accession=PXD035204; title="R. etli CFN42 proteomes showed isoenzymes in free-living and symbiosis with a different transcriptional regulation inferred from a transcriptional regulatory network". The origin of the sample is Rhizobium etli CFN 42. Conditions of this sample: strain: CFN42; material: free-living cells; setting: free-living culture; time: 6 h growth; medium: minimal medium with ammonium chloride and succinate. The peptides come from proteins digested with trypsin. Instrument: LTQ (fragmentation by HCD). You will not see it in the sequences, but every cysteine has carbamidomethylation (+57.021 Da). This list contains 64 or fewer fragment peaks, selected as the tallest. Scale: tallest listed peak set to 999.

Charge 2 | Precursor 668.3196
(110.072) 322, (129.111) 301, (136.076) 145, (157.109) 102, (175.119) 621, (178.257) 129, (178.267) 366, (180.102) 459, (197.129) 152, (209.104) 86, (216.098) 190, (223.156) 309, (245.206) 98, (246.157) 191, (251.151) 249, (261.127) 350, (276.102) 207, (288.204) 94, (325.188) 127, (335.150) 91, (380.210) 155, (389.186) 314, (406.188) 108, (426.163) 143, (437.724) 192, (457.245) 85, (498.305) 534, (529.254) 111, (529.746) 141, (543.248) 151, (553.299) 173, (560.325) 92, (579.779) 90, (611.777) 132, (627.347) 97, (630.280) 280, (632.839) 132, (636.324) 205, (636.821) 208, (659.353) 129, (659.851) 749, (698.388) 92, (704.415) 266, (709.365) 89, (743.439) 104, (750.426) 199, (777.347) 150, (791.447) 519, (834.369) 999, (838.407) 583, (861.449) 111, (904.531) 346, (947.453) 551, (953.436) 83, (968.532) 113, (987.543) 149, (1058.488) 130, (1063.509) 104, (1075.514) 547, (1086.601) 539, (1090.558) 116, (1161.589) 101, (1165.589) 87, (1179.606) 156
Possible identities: {"IM(+15.99)QLGFSHACR": "confident"}
Modified residues: oxidation on M2 | Formula: C56H90N18O16S2 | Monoisotopic mass: 1334.6224 Da | Backbone bonds with an ion: 10 of 10 | Source protein: DNA-directed RNA polymerase subunit beta' (rpoC, Q2K9M3) | Residues: 624-634 | Measured neutral mass: 1334.625 Da | Residues the ladder does not order: none
Assigned peaks:
- 834.369: y7
- 175.119: y1
- 947.453: y8
- 1075.514: y9
- 261.127: b2
- 110.072: immonium H
- 389.186: b3
- 630.280: y5
- 636.821: precursor-CH4SO 2+ isotope
- 636.324: precursor-CH4SO 2+
- 197.129: b2-CH4SO
- 543.248: y4
- 777.347: y6
- 529.746: y9-NH3 2+
- 611.777: y10 2+
- 1058.488: y9-NH3
- 325.188: b3-CH4SO
- 529.254: y9-H2O 2+
- 406.188: y3
- 157.109: y1-H2O
- 335.150: y2
- 579.779: y10-CH4SO 2+
Probable second peptide in the scan: RLIDEAYTQAR, charge 2, m/z 668.36; its peaks: y2 246.157, b4 498.305, b5 627.347, b6 698.388, y6 709.365, y7 838.407, b7 861.449, y8 953.436, b9 1090.558, b10 1161.589, y10 1179.606